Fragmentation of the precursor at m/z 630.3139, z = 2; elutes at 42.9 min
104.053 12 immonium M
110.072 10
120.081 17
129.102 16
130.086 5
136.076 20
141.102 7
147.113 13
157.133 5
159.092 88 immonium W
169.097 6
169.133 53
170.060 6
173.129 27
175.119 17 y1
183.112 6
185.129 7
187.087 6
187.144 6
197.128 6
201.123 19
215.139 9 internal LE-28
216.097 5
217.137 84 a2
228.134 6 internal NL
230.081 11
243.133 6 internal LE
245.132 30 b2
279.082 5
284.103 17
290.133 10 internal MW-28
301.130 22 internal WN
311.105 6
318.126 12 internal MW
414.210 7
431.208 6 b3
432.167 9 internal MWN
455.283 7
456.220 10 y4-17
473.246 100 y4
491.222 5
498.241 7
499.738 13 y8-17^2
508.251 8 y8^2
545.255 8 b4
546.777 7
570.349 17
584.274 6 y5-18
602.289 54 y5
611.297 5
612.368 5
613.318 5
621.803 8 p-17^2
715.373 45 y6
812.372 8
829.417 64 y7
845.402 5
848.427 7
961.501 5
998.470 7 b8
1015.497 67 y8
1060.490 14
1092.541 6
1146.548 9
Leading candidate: IMWNLEPNSR
Certainty: confident, 99%
PTMs: none | Theoretical neutral mass: 1258.6128 Da | Explained intensity: 64% | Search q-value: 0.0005 | Protein match: GOLD domain-containing protein (PSYICH_LOCUS3261, A0A9P0CIH2) | Taxon: Psylliodes chrysocephalus | Measured neutral mass: 1258.613 Da | Termini: one end was not made by the enzyme | Residues whose order the peaks leave open: I1-M2, P7-N8

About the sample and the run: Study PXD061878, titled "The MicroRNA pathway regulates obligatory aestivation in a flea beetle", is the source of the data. The biological material was derived from Psylliodes chrysocephalus. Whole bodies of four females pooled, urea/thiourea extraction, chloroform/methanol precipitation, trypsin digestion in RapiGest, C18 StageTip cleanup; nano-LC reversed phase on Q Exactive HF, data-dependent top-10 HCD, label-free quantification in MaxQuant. The sample: material: whole body, adult females (pool of 4). Digestion protease: trypsin. Fragmentation by HCD.